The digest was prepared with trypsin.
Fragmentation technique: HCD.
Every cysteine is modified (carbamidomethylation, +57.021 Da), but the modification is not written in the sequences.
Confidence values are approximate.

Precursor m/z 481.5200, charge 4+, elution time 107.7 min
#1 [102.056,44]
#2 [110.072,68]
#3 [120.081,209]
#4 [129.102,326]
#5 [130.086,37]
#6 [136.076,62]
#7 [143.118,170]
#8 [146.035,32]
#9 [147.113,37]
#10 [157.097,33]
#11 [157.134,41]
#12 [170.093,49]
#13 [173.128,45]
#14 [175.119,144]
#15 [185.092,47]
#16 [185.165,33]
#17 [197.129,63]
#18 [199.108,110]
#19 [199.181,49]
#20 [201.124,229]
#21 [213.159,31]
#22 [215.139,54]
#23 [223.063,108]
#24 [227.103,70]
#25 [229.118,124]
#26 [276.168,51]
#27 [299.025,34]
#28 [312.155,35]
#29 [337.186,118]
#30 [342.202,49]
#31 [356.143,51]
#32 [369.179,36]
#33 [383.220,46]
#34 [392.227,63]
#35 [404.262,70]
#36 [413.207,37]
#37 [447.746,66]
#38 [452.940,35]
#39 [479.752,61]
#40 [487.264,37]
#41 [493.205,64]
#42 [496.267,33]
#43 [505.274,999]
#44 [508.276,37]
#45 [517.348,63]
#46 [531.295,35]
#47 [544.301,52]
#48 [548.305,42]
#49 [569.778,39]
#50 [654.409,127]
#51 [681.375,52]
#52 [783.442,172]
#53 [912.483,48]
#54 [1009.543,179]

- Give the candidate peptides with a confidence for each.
  LDITTLTGVPEEHIKTR, 99%

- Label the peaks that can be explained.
  175.119 y1
276.168 y2
404.262 y3
517.348 y4
654.409 y5
783.442 y6
392.227 y6++
912.483 y7
1009.543 y8
505.274 y8++
337.186 y8+++
229.118 b2
342.202 b3
544.301 b5
383.220 y6-H2O++
447.746 y7-H2O++
496.267 y8-H2O++
681.375 y12-H2O++
201.124 a2
129.102 GV-CO internal
157.097 GV internal
197.129 VP internal
199.108 PE-CO internal
215.139 IT internal
227.103 PE internal
356.143 PEE internal
493.205 PEEH internal
102.056 Imm-E
110.072 Imm-H

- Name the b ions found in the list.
  b2, b3 and b5.